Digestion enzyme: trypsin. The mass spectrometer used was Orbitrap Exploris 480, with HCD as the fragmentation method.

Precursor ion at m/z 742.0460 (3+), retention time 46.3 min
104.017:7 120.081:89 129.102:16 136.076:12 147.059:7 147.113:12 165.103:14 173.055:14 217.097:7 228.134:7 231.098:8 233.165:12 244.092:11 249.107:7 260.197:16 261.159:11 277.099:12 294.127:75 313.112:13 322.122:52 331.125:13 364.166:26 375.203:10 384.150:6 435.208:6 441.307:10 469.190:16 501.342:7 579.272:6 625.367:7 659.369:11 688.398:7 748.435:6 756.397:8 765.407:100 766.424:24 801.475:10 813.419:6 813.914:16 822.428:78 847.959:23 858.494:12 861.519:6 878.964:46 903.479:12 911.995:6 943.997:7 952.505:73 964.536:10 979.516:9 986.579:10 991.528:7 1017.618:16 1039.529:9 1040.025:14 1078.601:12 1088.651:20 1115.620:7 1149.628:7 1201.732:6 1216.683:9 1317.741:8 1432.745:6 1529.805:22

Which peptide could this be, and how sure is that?
  DGASAQYGSDAIAGVINM[Oxidation]VLKK - 98%

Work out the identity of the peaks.
y1 = 147.11; y6 = 748.44; y7 = 861.52; y9 = 1017.62; y10 = 1088.65; y11 = 1201.73; y15++ = 766.42; y16++ = 847.96; y17++ = 912.00; b2 = 173.06; b3 = 244.09; b4 = 331.13; b21++ = 1039.53; y1-H2O = 129.10; y17-NH3++ = 903.48; b4-H2O = 313.11; b5-H2O = 384.15; immonium Y = 136.08; b21++ M+1 = 1040.03

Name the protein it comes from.
Outer membrane insertion C-terminal signal (Celly_1643, F0RAC3, Cellulophaga lytica), residues 224 to 245.